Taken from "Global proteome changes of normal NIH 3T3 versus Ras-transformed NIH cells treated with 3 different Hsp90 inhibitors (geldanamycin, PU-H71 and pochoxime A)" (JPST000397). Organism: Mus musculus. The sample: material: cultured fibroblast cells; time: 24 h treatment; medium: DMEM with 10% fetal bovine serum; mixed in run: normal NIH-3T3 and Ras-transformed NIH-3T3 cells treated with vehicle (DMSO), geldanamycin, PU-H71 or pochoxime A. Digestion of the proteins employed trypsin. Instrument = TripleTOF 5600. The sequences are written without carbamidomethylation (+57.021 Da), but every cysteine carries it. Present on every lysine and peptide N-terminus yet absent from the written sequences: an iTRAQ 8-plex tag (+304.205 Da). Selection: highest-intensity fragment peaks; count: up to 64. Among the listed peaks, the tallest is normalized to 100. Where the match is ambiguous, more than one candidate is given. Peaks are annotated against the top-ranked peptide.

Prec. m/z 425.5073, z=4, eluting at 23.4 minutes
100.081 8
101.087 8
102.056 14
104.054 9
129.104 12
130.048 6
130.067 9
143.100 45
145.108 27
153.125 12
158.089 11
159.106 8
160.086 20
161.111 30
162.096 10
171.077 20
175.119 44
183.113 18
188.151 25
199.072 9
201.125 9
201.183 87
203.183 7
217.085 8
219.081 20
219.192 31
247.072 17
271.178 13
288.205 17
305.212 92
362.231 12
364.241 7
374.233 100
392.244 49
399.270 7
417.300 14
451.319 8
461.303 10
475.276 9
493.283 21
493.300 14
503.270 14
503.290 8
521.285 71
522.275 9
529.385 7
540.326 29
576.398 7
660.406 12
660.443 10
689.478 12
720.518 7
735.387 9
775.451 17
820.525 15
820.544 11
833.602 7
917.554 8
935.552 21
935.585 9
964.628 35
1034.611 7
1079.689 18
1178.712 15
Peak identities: y1 +R at 175.119 | y2 +I at 288.205 | y3 +K at 720.518 | y4 +L at 833.602 | y4(2+) at 417.300 | y5 +M at 964.628 | y6(2+) +D at 540.326 | y7 +V at 1178.712 | b1 +S at 392.244 | b2 +E at 521.285 | b4 +VD at 735.387 | y2-17 at 271.178 | b2-18 at 503.270 | a2 at 493.300 | imm(E) at 102.056 | imm(M) at 104.054 | whole tag at 305.212
ID: SEVDMLKIR
Confidence in the match: very strong
Mods: only the fixed ones
Formula: C60[13C]14H131N19[15N]2O21S
Mass error: +2.4 ppm
Bonds covered: 8 of 8
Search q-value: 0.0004
Protein: Annexin A2 (Anxa2, P07356)
Location: 296-304
Observed mass: 1698.000 Da
Order not fixed by the main ion series: none